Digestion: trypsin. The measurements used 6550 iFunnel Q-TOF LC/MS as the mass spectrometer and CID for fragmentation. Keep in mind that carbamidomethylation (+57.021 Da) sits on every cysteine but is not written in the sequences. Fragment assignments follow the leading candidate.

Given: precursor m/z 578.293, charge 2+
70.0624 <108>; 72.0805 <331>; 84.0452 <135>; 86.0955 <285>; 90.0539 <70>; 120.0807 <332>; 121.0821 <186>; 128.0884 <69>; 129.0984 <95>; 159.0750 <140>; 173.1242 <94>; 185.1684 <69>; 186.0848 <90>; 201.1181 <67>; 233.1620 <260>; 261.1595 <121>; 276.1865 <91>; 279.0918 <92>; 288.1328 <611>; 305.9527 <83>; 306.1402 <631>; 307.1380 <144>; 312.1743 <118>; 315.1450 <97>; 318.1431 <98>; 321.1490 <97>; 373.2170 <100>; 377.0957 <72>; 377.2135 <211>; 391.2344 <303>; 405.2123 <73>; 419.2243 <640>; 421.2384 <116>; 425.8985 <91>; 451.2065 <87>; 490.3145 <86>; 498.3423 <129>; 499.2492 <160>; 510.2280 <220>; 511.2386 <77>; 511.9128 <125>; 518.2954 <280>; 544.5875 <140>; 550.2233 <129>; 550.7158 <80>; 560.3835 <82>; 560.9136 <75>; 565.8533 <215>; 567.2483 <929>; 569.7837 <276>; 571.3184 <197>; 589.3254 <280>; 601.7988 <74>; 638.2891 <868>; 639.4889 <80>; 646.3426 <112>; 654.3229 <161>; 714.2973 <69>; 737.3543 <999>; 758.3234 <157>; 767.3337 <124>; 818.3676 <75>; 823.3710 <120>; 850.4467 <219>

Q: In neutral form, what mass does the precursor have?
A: It is 1154.571 Da, since (m/z − 1.00728) × 2 gives that value.

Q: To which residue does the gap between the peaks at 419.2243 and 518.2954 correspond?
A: The observed gap, 99.0711, agrees with the residue mass of valine (V), 99.0684.

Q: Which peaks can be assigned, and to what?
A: 510.2280 is y4, 567.2483 is y5 +G, 638.2891 is y6 +A, 737.3543 is y7 +V, 850.4467 is y8 +I, 499.2492 is y9++ +F, 159.0750 is b2 +GT, 306.1402 is b3 +F, 419.2243 is b4 +I, 518.2954 is b5 +V, 589.3254 is b6 +A, 646.3426 is b7 +G, 550.2233 is y5-NH3, 288.1328 is b3-H2O, 571.3184 is b6-H2O, 391.2344 is a4, 569.7837 is prec-NH3++, 186.0848 is internal AGG, 233.1620 is internal FI-CO, 261.1595 is internal FI, 72.0805 is imm. V, 86.0955 is imm. L/I, 120.0807 is imm. F

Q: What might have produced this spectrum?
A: GTFIVAGGYDR
Probability: 99%